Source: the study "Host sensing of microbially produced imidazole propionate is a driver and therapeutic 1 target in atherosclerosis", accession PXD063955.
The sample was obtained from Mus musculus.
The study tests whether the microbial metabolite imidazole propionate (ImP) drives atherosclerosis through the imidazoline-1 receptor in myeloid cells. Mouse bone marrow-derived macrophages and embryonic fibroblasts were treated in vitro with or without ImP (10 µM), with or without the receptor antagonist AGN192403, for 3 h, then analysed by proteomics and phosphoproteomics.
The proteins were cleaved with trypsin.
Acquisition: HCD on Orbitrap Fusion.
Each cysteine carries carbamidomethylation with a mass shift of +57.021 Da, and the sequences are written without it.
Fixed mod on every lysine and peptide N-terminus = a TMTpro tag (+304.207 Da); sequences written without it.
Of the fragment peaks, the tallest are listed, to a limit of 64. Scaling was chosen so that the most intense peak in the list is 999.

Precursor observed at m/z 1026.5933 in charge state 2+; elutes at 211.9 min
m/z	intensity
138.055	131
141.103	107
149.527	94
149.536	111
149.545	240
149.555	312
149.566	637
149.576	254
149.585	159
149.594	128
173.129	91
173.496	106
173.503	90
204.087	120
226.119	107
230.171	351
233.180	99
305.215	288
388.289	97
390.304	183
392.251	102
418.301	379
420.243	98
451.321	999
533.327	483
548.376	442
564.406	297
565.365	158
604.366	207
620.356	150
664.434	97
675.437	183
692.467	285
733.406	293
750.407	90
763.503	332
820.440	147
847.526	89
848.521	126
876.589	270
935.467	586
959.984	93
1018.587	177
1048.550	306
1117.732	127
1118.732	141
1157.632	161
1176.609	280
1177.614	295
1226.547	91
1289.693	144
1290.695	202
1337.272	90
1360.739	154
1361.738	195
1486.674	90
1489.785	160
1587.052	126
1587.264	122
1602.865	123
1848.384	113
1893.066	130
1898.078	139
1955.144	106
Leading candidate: LDAESDLQLAQIK - 0.99
Modifications: only the fixed ones; Elemental formula: C78[13C]14H156N18[15N]4O29; Precursor error: -1.9 ppm; Intensity explained: 52%; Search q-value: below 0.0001; Protein match: Proteasome activator complex subunit 4 (Psme4, Q5SSW2); Location: 44-56; Organism: Mus musculus; Neutral mass: 2051.172 Da; Order not shown by the fragments: none
Labelled peaks:
138.055	131	unassigned
141.103	107	unassigned
149.527	94	unassigned
149.536	111	unassigned
149.545	240	unassigned
149.555	312	unassigned
149.566	637	unassigned
149.576	254	unassigned
149.585	159	unassigned
149.594	128	unassigned
173.129	91	unassigned
173.496	106	unassigned
173.503	90	unassigned
204.087	120	unassigned
226.119	107	unassigned
230.171	351	unassigned
233.180	99	unassigned
305.215	288	whole tag
388.289	97	unassigned
390.304	183	a1
392.251	102	unassigned
418.301	379	b1
420.243	98	unassigned
451.321	999	y1
533.327	483	b2
548.376	442	unassigned
564.406	297	y2
565.365	158	unassigned
604.366	207	b3
620.356	150	unassigned
664.434	97	unassigned
675.437	183	y3-NH3
692.467	285	y3
733.406	293	b4
750.407	90	unassigned
763.503	332	y4
820.440	147	b5
847.526	89	unassigned
848.521	126	unassigned
876.589	270	y5
935.467	586	b6
959.984	93	unassigned
1018.587	177	unassigned
1048.550	306	b7
1117.732	127	y7
1118.732	141	y7 13C
1157.632	161	unassigned
1176.609	280	b8
1177.614	295	b8 13C
1226.547	91	unassigned
1289.693	144	b9
1290.695	202	b9 13C
1337.272	90	unassigned
1360.739	154	b10
1361.738	195	b10 13C
1486.674	90	unassigned
1489.785	160	unassigned
1587.052	126	unassigned
1587.264	122	unassigned
1602.865	123	unassigned
1848.384	113	unassigned
1893.066	130	unassigned
1898.078	139	unassigned
1955.144	106	unassigned